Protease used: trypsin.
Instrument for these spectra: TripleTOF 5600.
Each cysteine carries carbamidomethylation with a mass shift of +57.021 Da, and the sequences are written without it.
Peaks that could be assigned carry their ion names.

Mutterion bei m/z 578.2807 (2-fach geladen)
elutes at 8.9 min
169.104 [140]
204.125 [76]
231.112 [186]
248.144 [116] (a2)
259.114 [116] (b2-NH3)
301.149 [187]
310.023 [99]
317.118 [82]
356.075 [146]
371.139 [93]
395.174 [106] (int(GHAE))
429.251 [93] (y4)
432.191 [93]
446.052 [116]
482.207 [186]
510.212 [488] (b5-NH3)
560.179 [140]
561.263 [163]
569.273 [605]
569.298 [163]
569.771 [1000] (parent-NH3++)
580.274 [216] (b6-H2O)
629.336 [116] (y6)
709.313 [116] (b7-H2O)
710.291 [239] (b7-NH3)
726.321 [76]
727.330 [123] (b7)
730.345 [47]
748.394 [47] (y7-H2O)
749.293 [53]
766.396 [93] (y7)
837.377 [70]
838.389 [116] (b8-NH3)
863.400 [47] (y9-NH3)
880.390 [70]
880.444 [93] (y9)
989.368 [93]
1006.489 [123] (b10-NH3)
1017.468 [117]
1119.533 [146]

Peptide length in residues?
It contains 11 residues.

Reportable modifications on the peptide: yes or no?
No reportable modification.

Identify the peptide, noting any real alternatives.
QFGGHAEKPAN, 0.99

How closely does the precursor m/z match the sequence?
Against the calculated m/z of 578.2807, the error is 0.0 ppm.